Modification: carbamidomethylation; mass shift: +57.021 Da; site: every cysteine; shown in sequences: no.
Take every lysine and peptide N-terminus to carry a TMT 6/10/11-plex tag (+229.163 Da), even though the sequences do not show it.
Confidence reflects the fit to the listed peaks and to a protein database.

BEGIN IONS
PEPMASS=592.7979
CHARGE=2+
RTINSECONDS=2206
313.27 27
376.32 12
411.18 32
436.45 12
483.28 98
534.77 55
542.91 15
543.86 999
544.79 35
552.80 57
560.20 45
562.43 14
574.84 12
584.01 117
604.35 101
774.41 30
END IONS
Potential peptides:
1. ALS[Phospho]PTGSSR [60%]
Precursor neutral mass: 1183.581 Da
Ion assignments: 543.86 prec-H3PO4++ | 584.01 prec-H2O++ | 604.35 y6 | 483.28 b3-H3PO4

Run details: Sample species: Mus musculus. Sample conditions: material: striatum; treatment: L-DOPA; extract: phosphopeptide enrichment (Fe-NTA). Protease: trypsin. These are CID spectra acquired on Orbitrap Fusion. Fragment m/z values are accurate only to about 0.5.